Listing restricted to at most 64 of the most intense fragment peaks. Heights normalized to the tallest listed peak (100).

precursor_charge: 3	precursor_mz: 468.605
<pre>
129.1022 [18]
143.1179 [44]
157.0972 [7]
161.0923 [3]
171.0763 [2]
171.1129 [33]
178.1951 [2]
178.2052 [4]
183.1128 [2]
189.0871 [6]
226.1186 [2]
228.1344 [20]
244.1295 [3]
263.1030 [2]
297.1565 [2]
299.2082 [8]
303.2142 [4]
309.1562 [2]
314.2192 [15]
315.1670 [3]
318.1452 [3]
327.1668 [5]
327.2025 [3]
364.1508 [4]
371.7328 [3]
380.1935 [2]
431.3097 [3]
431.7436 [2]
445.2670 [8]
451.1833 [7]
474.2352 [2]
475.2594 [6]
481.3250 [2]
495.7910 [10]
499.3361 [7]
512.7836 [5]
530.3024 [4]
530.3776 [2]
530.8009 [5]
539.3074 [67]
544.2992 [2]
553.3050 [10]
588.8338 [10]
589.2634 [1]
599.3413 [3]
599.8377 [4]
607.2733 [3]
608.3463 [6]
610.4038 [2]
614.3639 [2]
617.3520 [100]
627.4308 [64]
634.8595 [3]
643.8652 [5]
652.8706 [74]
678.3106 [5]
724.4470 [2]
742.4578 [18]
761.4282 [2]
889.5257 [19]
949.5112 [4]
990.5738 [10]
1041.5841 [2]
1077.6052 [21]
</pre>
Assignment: VAGVSTFDPVKRK [very strong, 99%]
Modified residues: none; Molecular formula: C63H106N18O18; Calculated monoisotopic mass: 1402.7932 Da; Cleavages seen: 11 of 12; Precursor neutral mass: 1402.793 Da; Stretches of unproven order: R12-K13
Annotated peaks: 129.1022 is y1-H2O; 143.1179 is a2; 157.0972 is internal GV; 161.0923 is internal ST-CO; 171.0763 is internal ST-H2O; 171.1129 is b2; 189.0871 is internal ST; 226.1186 is internal GVS-H2O; 228.1344 is b3; 244.1295 is internal GVS; 263.1030 is internal FD; 299.2082 is a4; 303.2142 is y2; 314.2192 is y5++; 315.1670 is internal AGVS; 327.2025 is b4; 364.1508 is internal TFD; 371.7328 is y6++; 431.3097 is y3; 445.2670 is y7++; 451.1833 is internal STFD; 481.3250 is internal PVKR; 495.7910 is y8++; 530.3024 is y9-H2O++; 530.3776 is y4; 530.8009 is y9-H2O++ iso1; 539.3074 is y9++; 608.3463 is y11-H2O++; 610.4038 is y5-NH3; 617.3520 is y11++; 627.4308 is y5; 643.8652 is y12-H2O++; 652.8706 is y12++; 724.4470 is y6-H2O; 742.4578 is y6; 889.5257 is y7; 990.5738 is y8; 1077.6052 is y9

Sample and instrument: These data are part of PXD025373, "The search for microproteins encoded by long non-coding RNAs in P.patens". The sample comes from Physcomitrium patens. The sample: material: gametophore; extract: endogenous peptides. Undigested sample; no protease applied. Data were collected with HCD fragmentation on Q Exactive HF.